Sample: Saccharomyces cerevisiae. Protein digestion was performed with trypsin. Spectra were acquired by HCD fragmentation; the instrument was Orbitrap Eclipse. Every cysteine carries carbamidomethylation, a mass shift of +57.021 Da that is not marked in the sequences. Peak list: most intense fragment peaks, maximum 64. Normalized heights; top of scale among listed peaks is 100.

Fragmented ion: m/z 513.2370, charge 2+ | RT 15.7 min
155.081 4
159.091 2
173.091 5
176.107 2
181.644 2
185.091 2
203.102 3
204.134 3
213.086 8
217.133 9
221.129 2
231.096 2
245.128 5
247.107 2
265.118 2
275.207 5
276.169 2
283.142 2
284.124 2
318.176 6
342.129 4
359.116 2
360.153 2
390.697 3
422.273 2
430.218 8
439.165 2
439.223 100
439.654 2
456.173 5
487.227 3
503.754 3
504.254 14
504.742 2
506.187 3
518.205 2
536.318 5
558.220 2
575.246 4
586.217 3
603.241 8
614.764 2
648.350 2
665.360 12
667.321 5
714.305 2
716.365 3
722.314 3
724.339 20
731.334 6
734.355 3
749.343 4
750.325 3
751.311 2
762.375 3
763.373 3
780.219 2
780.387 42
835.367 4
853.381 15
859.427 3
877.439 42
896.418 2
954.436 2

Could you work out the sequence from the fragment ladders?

The precursor ion at m/z 513.2370 carries charge 2+, so its neutral mass is 1024.459 Da.

y series | from C-terminus | start H2O + H+ (19.018):
y2 204.134: +185.116 = a gap that may be G + K (this step gives no order)
y3 318.176: +114.042 = N
y4 504.254: +186.078 = W
y5 667.321: +163.067 = Y
y6 724.339: +57.018 = G
y7 853.381: +129.042 = E
y8 954.436: +101.055 = T
MH+ exceeds the last y ion by 71.03, corresponding to A

Reading, N- to C-terminus: ATEGYWN[185.116 Da] (unresolved stretches are given as masses).

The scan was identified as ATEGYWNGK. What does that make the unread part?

The gap of 185.116 is GK, calculated 185.116.
Peptide mass: 1024.461 Da (calculated).

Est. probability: 99%
Matched peaks: 155.081 (b2-18) | 159.091 (imm W) | 173.091 (b2) | 204.134 (y2) | 284.124 (b3-18) | 318.176 (y3) | 487.227 (y4-17) | 504.254 (y4) | 667.321 (y5) | 724.339 (y6) | 835.367 (y7-18) | 853.381 (y7) | 954.436 (y8)